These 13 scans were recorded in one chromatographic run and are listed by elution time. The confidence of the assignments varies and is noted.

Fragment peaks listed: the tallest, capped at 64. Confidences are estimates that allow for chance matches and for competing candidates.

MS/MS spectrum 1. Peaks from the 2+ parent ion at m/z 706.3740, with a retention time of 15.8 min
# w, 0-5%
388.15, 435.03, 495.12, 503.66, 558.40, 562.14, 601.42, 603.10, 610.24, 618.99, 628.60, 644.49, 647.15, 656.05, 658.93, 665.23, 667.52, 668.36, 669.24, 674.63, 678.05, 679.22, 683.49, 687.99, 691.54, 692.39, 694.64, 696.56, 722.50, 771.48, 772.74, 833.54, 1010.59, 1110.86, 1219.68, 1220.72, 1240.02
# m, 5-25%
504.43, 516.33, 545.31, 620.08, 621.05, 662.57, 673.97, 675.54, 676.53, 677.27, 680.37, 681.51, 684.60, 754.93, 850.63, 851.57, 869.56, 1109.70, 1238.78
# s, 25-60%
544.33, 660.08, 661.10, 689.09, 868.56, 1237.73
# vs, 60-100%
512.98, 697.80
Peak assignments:
388.15  b4
512.98  y10^2+
544.33  b5
545.31  b5 iso1
697.80  parent-18^2+
771.48  y8
850.63  y9-18
868.56  y9
869.56  y9 iso1
1010.59  b11
1109.70  b12
1110.86  b12 iso1
1219.68  b13-18
1237.73  b13
1238.78  b13 iso1
Hits:
- ASNDRPPGTGGVKR (0.99)
Chemical formula: C57H98N22O20
Theoretical neutral mass: 1410.7328 Da
Protein: Adenylosuccinate synthetase isozyme 1 (Adss1, P28650)
Protein's organism: Mus musculus

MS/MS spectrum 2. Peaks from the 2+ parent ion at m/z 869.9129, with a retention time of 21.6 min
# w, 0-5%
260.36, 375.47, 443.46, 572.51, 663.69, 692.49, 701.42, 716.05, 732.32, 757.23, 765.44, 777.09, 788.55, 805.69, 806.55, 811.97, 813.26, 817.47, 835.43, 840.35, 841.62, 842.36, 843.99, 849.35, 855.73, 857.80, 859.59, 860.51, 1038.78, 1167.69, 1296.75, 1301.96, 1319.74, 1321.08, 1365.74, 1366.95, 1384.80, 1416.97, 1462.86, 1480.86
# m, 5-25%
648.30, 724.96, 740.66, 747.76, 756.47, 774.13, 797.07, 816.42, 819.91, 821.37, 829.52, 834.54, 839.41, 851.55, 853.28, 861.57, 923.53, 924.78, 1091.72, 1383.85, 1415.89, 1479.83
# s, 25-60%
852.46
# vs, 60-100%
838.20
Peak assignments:
260.36  y2
375.47  y3
443.46  b4
572.51  b5
648.30  y6
692.49  y12^2+
701.42  b6
740.66  b13^2+
756.47  y13^2+
797.07  b14^2+
816.42  b7
817.47  b7 iso1
923.53  y8
1038.78  y9
1091.72  b9
1167.69  y10
1296.75  y11
1365.74  y12-18
1383.85  y12
1384.80  y12 iso1
1462.86  b13-17
1479.83  b13
1480.86  b13 iso1
Hits:
- NLKSEEDM[Oxidation]KGSEDLK (0.99)
Chemical formula: C70H119N19O30S
Theoretical neutral mass: 1737.8091 Da
Protein: Myoglobin (Mb, P04247)
Protein's organism: Mus musculus

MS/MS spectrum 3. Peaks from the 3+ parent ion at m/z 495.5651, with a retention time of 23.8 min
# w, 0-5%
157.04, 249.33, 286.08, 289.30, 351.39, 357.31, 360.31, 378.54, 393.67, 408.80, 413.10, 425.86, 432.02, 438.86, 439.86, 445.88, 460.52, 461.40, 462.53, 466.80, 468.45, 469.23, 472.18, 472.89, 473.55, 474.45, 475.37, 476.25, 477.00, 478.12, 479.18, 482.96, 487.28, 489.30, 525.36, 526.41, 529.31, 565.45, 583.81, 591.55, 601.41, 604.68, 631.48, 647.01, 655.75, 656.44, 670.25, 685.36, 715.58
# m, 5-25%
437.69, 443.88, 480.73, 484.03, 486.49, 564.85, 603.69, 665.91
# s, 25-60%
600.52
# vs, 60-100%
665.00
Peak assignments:
157.04  b2
286.08  b3
437.69  y12-18^3+
443.88  y12^3+
480.73  b9^2+
564.85  y10^2+
600.52  y11^2+
665.00  y12^2+
Hits:
- GVEAARDNM[Oxidation]FSGSK (0.99)
Chemical formula: C60H97N19O23S
Theoretical neutral mass: 1483.6725 Da

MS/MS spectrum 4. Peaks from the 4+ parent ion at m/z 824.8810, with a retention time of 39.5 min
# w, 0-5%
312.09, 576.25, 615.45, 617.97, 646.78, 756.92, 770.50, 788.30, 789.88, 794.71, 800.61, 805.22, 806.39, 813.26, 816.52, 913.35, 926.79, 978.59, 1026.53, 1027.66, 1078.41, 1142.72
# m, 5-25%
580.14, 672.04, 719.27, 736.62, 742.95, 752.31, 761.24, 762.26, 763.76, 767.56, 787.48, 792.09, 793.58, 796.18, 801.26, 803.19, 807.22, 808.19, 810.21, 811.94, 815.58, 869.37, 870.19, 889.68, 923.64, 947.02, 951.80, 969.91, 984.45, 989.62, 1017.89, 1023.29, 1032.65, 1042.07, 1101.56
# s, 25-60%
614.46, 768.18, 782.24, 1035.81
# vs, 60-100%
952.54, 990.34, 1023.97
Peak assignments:
576.25  y4
580.14  y13^3+
614.46  y9^2+
736.62  y11^2+
770.50  b7-17
787.48  b7
869.37  y13^2+
952.54  y23^3+
1035.81  b18^2+ or b26-18^3+
Hits:
- DLTLSTRPEEGC[Carbamidomethyl]SLHEEDTQRHETYHR (0.99)
Chemical formula: C135H210N44O51S
Theoretical neutral mass: 3295.4912 Da

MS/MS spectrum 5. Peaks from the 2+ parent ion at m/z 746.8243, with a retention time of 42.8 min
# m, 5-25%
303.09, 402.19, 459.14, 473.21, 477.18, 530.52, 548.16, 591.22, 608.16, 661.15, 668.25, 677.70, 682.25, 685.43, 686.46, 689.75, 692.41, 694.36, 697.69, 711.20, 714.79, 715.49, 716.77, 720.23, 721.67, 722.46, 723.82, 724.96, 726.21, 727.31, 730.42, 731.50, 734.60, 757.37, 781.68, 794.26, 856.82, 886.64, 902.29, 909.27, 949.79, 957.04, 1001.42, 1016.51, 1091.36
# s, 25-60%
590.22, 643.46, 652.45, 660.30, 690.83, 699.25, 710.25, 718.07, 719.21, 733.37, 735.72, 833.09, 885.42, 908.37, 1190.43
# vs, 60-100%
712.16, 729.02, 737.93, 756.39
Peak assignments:
303.09  y2
402.19  y3
459.14  b4-18
473.21  y4
477.18  b4
590.22  b5-18
591.22  b5-18 iso1
608.16  b5
652.45  y12^2+
699.25  y6
719.21  b6-18
720.23  b6-18 iso1
737.93  parent-18^2+
756.39  y7
757.37  y7 iso1
794.26  b7
885.42  y8
1016.51  y9
1091.36  b10
1190.43  b11
Hits:
- [Acetyl]-M[Oxidation]EGTMEGPEAVQR (0.98)
Chemical formula: C59H97N17O24S2
Theoretical neutral mass: 1491.6334 Da
Protein: Ankyrin repeat domain-containing protein 2 (Ankrd2, A0A494B9J0)
Protein's organism: Mus musculus

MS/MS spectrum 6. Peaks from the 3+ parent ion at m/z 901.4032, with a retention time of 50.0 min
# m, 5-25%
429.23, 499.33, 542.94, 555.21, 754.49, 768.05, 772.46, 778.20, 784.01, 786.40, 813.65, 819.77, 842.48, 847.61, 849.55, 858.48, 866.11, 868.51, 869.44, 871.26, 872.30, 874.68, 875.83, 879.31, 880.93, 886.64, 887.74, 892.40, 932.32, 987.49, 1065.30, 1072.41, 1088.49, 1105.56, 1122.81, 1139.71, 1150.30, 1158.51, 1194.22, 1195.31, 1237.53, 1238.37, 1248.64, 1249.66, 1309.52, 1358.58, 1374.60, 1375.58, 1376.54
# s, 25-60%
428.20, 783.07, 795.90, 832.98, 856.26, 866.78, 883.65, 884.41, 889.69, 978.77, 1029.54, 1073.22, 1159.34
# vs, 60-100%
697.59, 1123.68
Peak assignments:
542.94  y8^2+
697.59  y11^2+
754.49  y12^2+
783.07  y13^2+
892.40  b9-18
978.77  y16^2+
1072.41  y18^2+
1122.81  y19^2+
1158.51  y20^2+
1194.22  y21^2+
1237.53  y22^2+
1309.52  b13
1375.58  y11-18
Hits:
- IDSAATSTYEVGNPPDYRGQNC[Carbamidomethyl]MR (0.90)
Chemical formula: C111H172N34O41S2
Theoretical neutral mass: 2701.1861 Da
Protein: Low molecular weight phosphotyrosine protein phosphatase (Acp1, Q9D358)
Protein's organism: Mus musculus

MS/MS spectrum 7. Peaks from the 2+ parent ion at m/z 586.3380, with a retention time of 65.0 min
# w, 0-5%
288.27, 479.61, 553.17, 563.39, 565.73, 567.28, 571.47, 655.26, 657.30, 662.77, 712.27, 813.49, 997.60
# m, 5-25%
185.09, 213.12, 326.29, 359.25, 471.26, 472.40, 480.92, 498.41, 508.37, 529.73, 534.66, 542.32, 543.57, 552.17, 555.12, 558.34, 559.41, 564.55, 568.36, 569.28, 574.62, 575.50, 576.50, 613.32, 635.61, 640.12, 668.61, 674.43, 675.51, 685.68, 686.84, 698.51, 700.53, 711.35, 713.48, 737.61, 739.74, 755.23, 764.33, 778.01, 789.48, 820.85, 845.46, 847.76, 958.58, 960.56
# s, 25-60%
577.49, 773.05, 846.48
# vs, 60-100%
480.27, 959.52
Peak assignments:
359.25  y3
472.40  y4
568.36  y5-17
577.49  parent-18^2+
698.51  y6
700.53  b7
813.49  b8
997.60  b10
Hits:
- DGATELLLLAR (0.30)
- TGAEEVLLLAR (0.25)
- SLQLEELLAR (0.05)
- other (0.40)

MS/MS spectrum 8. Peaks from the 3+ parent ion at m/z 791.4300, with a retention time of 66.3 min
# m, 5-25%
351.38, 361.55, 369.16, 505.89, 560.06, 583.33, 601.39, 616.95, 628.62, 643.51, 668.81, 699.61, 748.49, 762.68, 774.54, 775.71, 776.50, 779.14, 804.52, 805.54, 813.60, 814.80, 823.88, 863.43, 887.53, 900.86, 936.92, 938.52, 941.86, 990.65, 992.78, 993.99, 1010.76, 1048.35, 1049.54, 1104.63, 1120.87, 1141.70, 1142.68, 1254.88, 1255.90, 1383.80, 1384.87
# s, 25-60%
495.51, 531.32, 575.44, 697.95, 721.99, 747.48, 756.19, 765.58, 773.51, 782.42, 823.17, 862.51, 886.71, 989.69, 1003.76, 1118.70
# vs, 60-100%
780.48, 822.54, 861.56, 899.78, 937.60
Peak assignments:
369.16  b4
495.51  y9^2+
560.06  y10^2+
575.44  y5
583.33  b6-18
601.39  b6
747.48  y7
748.49  y7 iso1
804.52  b15-18^2+
813.60  b15^2+ or y15-18^2+
822.54  y15^2+
861.56  y8
862.51  y8 iso1
886.71  y16^2+
899.78  b17^2+
989.69  y9
990.65  y9 iso1
1048.35  b20-18^2+
1104.63  b21-18^2+
1118.70  y10
1141.70  b11
1142.68  b11 iso1
1254.88  b12
1255.90  b12 iso1
1383.80  b13
1384.87  b13 iso1
Hits:
- [Gln->pyro-Glu]-QVASMTKPTTIIEKNGDTITIK (0.99)
Chemical formula: C103H178N26O35S
Theoretical neutral mass: 2371.2669 Da
Protein: Fatty acid-binding protein, heart (Fabp3, P11404)
Protein's organism: Mus musculus

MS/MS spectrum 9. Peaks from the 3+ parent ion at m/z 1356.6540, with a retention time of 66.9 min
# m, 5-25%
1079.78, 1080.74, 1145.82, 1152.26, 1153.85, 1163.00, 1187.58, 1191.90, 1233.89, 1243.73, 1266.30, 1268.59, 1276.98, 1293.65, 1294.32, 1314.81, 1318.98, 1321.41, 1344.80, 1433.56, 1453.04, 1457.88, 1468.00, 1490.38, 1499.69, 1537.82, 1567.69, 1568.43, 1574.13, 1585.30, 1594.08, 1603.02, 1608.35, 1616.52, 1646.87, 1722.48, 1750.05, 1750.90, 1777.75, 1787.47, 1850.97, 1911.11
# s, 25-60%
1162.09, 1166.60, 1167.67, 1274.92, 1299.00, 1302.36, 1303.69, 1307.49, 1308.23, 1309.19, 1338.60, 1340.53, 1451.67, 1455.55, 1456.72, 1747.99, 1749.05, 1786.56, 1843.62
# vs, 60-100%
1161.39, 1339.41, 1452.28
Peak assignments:
1079.78  b18^2+
1145.82  y20^2+
1161.39  b19^2+
1166.60  y10
1167.67  y10 iso1
1266.30  b21^2+
1307.49  y22^2+
1308.23  b34^3+
1338.60  y12
1451.67  b25^2+
1455.55  b13
1456.72  b13 iso1
1499.69  b26-18^2+
1537.82  y14
1567.69  y27^2+
1616.52  b28^2+
1747.99  y16
1749.05  y16 iso1
Hits:
- [Acetyl]-AKEWGYASHNGPDHWHELYPIAKGDNQSPIELHTK (0.90)
Chemical formula: C184H263N51O55
Theoretical neutral mass: 4066.9351 Da
Protein: Carbonic anhydrase 3 (Ca3, P16015)
Protein's organism: Mus musculus

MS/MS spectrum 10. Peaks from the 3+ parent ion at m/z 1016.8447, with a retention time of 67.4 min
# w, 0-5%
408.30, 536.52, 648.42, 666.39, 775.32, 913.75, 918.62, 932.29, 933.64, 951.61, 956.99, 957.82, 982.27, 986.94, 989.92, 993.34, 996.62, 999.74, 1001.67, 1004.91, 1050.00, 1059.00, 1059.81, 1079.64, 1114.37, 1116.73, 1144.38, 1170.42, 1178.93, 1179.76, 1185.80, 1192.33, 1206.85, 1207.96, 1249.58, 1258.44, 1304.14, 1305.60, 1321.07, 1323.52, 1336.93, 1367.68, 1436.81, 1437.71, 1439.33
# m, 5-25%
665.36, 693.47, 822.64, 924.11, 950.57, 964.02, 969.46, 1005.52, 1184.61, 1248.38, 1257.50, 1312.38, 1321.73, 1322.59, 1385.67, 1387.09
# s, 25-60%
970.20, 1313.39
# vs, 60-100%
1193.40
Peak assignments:
408.30  b4
536.52  b5
648.42  b6-17
665.36  b6
666.39  b6 iso1
693.47  y6
822.64  y7
924.11  y24^3+
950.57  y8
951.61  y8 iso1
1114.37  b20^2+
1144.38  y20^2+
1248.38  y22-18^2+
1257.50  y22^2+
1385.67  y24^2+
1436.81  y12
Hits:
- AAHKQEPGLGFSFELTEQQKEFQATAR (0.99)
Chemical formula: C135H206N38O43
Theoretical neutral mass: 3047.5101 Da
Protein: Medium-chain specific acyl-CoA dehydrogenase, mitochondrial (Acadm, P45952)
Protein's organism: Mus musculus

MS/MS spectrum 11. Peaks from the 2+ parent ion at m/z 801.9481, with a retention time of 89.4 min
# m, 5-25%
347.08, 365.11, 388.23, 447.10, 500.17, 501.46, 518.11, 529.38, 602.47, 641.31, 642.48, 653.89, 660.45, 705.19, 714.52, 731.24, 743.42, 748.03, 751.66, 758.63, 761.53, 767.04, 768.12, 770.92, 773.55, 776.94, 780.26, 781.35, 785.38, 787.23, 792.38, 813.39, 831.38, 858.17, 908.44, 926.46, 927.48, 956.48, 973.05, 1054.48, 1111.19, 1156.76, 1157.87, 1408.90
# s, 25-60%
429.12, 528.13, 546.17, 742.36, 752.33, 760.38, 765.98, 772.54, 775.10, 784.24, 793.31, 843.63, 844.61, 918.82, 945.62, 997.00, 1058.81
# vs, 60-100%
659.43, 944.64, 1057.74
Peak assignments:
546.17  b5
641.31  b6-18
659.43  b6
660.45  b6 iso1
714.52  y6-17
793.31  parent-18^2+
944.64  y8
945.62  y8 iso1
1057.74  y9
1058.81  y9 iso1
Hits:
- [Acetyl]-MTASLLNVSKDLLR (0.90)
Chemical formula: C69H123N19O22S
Theoretical neutral mass: 1601.8811 Da
Protein: Zinc finger protein 946 (Zfp946, F6VWU8)
Protein's organism: Mus musculus

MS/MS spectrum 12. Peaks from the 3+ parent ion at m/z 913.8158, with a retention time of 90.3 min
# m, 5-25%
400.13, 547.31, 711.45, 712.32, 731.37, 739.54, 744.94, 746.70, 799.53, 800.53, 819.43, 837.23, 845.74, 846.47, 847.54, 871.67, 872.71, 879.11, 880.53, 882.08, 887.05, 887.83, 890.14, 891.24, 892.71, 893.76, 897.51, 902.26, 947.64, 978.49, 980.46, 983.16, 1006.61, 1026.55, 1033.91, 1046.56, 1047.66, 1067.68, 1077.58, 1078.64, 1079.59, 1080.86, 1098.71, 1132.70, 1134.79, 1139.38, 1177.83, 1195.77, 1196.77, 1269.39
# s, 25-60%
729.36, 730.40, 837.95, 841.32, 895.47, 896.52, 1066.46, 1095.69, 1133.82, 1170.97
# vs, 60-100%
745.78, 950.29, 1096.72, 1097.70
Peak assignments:
400.13  y4
547.31  y5
730.40  b16-18^2+
739.54  b16^2+
841.32  b8
846.47  y8
847.54  b18^2+
882.08  b19-18^2+
891.24  b19^2+
947.64  b20^2+
950.29  y20^2+
978.49  b10-17
983.16  b21^2+
1006.61  y21^2+
1046.56  y10
1066.46  b11
1096.72  b23^2+
1133.82  y11
1134.79  y11 iso1
1170.97  b24^2+
Hits:
- AGQRESVLPGAPGSGLESSLAEVFPVGK (0.90)
Chemical formula: C120H195N33O40
Theoretical neutral mass: 2738.4239 Da
Protein: Fructose-2,6-bisphosphatase TIGAR (Tigar, Q8BZA9)
Protein's organism: Mus musculus

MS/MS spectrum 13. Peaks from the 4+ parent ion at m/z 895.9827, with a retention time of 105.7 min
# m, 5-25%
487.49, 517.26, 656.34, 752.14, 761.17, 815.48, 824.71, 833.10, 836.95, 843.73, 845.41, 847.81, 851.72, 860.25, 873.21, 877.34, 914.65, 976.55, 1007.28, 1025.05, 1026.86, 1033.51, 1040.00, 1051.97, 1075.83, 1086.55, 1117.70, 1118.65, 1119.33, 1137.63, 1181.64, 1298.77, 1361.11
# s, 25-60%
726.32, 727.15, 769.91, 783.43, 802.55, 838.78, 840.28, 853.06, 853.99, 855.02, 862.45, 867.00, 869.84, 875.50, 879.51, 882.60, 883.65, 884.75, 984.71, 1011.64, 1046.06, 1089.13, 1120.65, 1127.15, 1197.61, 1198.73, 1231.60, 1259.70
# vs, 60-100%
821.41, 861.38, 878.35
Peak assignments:
517.26  y5
861.38  y8
862.45  y8 iso1
1033.51  y31^3+
1040.00  b21^2+
1089.13  b22^2+
1117.70  b23^2+
1120.65  y11
1137.63  b12-18
1181.64  b24^2+
1231.60  b25^2+
1259.70  b26^2+
1298.77  y26^2+
1361.11  b28^2+
Hits:
- LIASVADDEAAVPNNKITVVGVGQVGMAC[Carbamidomethyl]AISILGK (0.90)
Chemical formula: C155H266N42O50S2
Theoretical neutral mass: 3579.9004 Da
Protein: L-lactate dehydrogenase B chain (Ldhb, P16125)
Protein's organism: Mus musculus

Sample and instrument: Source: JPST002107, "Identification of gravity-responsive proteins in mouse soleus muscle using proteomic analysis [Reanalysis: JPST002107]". The sample was prepared from Mus musculus. Proteomic study of mouse soleus muscle under altered gravity (spaceflight, hypergravity and hindlimb unloading) to find gravity-responsive proteins linked to muscle and bone loss. Muscles from male C57BL/6J mice were analysed against matched controls, and soluble and insoluble protein fractions appear to have been measured separately. Conditions of this sample: strain: C57BL/6J; material: soleus muscle; treatment: hypergravity. Enzyme used for proteolysis: trypsin. The data come from LTQ Orbitrap Elite. MS2 resolution: low (0.5 m/z tolerance).